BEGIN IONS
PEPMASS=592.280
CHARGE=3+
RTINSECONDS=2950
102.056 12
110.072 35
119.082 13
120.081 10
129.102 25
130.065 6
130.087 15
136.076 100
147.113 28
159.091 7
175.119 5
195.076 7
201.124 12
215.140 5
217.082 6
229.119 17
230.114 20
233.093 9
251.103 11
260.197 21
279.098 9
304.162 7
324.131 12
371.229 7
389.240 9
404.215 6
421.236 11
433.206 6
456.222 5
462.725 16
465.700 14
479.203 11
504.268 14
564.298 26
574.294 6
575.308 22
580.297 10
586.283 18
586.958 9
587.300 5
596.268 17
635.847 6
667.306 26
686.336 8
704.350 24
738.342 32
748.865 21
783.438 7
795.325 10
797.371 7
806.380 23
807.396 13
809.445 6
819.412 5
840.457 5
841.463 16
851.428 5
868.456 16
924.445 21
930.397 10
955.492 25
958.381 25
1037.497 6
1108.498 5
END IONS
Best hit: YDTDRSGYIEAN(deam)ELK
Estimated confidence: 0.99
PTMs: deamidation on N12
Chemical formula: C76H115N19O30
Monoisotopic mass: 1773.8057 Da
Share of listed intensity explained: 44%
Backbone bonds with an ion: 10 of 14
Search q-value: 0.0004
Taxon: Mus musculus
Measured neutral mass: 1773.818 Da
Residues the ladder does not order: T3-G7
Peak identities: 136.08 -> immonium Y | 147.11 -> y1 | 958.38 -> b8 | 129.10 -> y1-H2O | 704.35 -> y6 | 806.38 -> y14(2+) | 575.31 -> y5 | 260.20 -> y2 | 748.87 -> y13(2+) | 130.09 -> y1-NH3 | 504.27 -> y4 | 102.06 -> immonium E | 251.10 -> a2 | 795.33 -> b7 | 930.40 -> a8 | 279.10 -> b2 | 389.24 -> y3 | 686.34 -> y6-H2O | 371.23 -> y3-H2O | 797.37 -> y14-H2O(2+) | 217.08 -> internal DT

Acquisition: The sample was obtained from Mus musculus. Conditions of this sample: strain: C57BL/10J; extract: SDS lysate, MED FASP LysC and trypsin digest. Proteins were digested with trypsin. The mass spectrometer used was Q Exactive HF, with HCD as the fragmentation method.